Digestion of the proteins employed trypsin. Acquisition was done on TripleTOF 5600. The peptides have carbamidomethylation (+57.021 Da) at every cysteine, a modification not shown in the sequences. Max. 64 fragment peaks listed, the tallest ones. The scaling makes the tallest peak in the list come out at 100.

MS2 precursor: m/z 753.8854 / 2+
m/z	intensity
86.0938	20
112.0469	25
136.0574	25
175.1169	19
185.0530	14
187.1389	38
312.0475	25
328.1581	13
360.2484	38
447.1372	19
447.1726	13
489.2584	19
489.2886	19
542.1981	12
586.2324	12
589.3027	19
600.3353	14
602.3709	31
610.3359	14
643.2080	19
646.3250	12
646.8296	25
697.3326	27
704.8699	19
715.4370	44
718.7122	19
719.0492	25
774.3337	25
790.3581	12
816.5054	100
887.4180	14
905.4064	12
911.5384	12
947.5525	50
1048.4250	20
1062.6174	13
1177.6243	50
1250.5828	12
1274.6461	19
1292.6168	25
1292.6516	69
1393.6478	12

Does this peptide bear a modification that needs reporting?
No.

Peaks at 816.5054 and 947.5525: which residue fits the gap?
The two peaks differ by 131.0471; this matches methionine (M), residue mass 131.0405.

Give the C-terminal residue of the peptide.
Arginine, R.

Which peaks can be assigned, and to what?
- y1, 175.12
- y5, 602.37
- y6, 715.44
- y7, 816.51
- y8, 947.55
- y10²⁺, 589.30
- y11, 1292.62
- y12, 1393.65
- y12²⁺, 697.33
- b8, 905.41
- TDDD internal, 447.14
- imm L/I, 86.09

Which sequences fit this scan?
LTDDDMTIIEGKR, 99%

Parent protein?
UPF0337 protein YjbJ (yjbJ, P68207), residues 24 to 36.

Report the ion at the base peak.
Ion y7 is the peak at m/z 816.5054: the last 7 residues (TIIEGKR), charge 1+.